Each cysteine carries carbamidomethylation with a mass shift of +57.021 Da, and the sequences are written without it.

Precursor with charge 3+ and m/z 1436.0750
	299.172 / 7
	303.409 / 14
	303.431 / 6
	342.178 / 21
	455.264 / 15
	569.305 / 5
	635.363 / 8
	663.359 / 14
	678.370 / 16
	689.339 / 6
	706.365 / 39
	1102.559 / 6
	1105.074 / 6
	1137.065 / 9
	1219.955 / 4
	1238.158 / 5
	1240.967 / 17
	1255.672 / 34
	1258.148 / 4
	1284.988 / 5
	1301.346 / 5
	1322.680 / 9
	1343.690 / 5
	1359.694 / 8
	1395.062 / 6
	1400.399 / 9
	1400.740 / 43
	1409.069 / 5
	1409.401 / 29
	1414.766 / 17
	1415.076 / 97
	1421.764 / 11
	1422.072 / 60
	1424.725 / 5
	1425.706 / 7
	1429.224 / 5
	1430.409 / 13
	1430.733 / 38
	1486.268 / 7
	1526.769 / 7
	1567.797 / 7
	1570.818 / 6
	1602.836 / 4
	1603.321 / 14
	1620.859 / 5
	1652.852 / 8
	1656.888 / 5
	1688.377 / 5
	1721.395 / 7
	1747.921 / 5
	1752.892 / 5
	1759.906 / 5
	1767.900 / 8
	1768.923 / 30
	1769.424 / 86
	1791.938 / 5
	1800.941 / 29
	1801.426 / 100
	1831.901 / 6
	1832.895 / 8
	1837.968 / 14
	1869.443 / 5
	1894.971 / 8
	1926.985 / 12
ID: [+43.0058]-GLQLNHPEAVAYLTAAVLEGIRDGM[+15.9949]SVADLMTYGTTLLSR 35%
Ion assignments: 1255.672 [y11]; 1831.901 [y17]; 1137.065 [y21++]; 1258.148 [y23++ +LE]; 1429.224 [y27++]; 1602.836 [y30++ +AYL]; 1800.941 [y34++]; 1869.443 [y35++ +H]; 342.178 [b3 +[+43.0058]-GLQ]; 455.264 [b4 +L]; 569.305 [b5 +N]; 706.365 [b6 +H]; 1102.559 [b10]; 1791.938 [b17]; 1238.158 [b23++]; 1424.725 [y13-NH3]; 1767.900 [y17-CH4SO]; 1105.074 [y21-CH4SO++]; 1570.818 [y30-CH4SO++]; 1768.923 [y34-CH4SO++]; 689.339 [b6-NH3]; 678.370 [a6]; 1430.409 [parent-NH3+++]; 1430.733 [parent-NH3+++ iso1]; 1769.424 [y34-CH4SO++ iso1]; 1832.895 [y17 iso1]

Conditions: Material from Candidatus Nitrospira inopinata was analysed. The peptides result from digestion with trypsin. Measured on Q Exactive HF (HCD).